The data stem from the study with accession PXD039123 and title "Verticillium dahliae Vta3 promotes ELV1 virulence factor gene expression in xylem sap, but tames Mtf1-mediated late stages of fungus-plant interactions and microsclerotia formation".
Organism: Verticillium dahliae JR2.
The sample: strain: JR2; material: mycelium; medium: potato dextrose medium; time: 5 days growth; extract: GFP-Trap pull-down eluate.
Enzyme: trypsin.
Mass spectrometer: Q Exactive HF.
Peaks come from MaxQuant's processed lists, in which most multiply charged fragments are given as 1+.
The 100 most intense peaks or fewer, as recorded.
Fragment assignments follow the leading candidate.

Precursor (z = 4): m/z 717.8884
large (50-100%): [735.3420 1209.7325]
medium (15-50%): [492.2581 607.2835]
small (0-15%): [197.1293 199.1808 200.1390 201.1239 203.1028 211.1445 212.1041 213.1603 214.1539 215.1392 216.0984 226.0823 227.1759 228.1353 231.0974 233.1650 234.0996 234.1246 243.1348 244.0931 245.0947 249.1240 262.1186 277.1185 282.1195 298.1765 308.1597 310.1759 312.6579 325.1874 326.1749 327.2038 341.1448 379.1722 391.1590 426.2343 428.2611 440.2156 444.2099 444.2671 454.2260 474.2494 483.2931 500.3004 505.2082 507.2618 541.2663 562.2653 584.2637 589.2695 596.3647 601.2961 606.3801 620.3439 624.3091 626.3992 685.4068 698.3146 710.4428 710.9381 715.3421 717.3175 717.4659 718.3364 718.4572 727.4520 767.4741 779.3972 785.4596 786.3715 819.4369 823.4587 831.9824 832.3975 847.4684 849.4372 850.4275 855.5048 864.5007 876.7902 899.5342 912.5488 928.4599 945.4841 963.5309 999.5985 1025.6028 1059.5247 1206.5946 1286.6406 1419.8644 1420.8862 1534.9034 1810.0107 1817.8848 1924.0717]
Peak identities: 626.40 y5+, 727.45 y6+, 999.60 y9+, 500.30 y9++, 1209.73 y11+, 1419.86 y13+, 710.44 y13++, 831.98 y15++, 1810.01 y16+, 1924.07 y17+, 282.12 b3+, 379.17 b4+, 492.26 b5+, 607.28 b6+, 735.34 b7+, 832.40 b8+, 945.48 b9+, 1059.52 b10+, 1206.59 b11+, 596.36 y11-H2O++, 823.46 y15-NH3++, 474.25 b5-H2O+, 589.27 b6-H2O+, 928.46 b9-NH3+, 200.14 int. LN-CO, 201.12 int. LS, 211.14 int. PL, 212.10 int. NP, 216.10 int. DQ-CO, 228.14 int. LN, 234.12 int. NF-CO, 244.09 int. DQ, 249.12 int. FE-CO, 262.12 int. NF, 277.12 int. FE, 298.18 int. SPL, 325.19 int. PLN, 327.20 int. KTP, 341.14 int. DQP, 391.16 int. NFE, 483.29 int. PLSGK, 505.21 int. NFEN, 601.30 int. PLNFE, 715.34 int. PLNFEN, 245.09 int. DQ M+1, 710.94 y13++ M+1
Hits:
1. HGSPLDQPLNFENPIPLSGKTPLQLR (0.99)
Formula: C129H206N36O38 | Precursor mass error: -1.7 ppm | Explained intensity: 73% | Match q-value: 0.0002